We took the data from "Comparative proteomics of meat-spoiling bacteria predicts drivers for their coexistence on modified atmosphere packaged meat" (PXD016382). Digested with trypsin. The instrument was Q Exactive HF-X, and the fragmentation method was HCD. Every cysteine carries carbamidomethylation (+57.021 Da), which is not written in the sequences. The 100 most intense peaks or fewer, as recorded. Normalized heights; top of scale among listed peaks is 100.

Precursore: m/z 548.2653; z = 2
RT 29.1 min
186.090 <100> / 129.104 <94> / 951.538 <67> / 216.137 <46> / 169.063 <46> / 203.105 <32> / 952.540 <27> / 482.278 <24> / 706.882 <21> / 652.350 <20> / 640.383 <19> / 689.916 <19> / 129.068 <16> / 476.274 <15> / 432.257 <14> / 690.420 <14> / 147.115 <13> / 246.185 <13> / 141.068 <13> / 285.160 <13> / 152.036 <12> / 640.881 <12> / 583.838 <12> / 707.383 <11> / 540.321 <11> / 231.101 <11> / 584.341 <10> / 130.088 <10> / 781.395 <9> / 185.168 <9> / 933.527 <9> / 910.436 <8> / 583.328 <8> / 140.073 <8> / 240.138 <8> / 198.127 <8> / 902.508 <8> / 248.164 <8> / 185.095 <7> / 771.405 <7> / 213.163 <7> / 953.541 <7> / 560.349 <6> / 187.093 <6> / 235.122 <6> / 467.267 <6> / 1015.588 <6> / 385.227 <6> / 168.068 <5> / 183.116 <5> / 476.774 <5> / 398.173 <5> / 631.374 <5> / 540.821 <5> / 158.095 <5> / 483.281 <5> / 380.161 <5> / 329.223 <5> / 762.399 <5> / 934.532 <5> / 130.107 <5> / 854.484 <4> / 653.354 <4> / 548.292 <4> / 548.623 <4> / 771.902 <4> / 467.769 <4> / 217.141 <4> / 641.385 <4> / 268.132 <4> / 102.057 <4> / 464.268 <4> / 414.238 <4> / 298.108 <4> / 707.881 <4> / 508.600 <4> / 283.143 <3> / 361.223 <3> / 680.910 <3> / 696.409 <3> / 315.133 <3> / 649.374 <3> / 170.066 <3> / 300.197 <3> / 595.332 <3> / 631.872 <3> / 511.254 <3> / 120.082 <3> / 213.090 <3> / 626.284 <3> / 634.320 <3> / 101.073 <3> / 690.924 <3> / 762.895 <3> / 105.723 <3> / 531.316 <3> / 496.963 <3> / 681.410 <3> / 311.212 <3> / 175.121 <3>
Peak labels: y1 = 175.121 | y3 = 361.223 | y4 = 432.257 | y5 = 595.332 | y6 = 652.350 | y7 = 781.395 | y8 = 910.436 | b2 = 186.090 | b3 = 315.133 | b2-NH3 = 169.063 | b3-NH3 = 298.108 | a2 = 158.095 | immonium E = 102.057 | b2-NH3 isotope = 170.066 | b2 isotope = 187.093 | y6 isotope = 653.354
Assignment: ANEEGYASVR, secure, 99%
PTMs: none
Chemical formula: C45H70N14O18
Calculated mass: 1094.4993 Da
Mass error: +15.3 ppm
Matched intensity: 22%
Backbone bonds with an ion: 7 of 9
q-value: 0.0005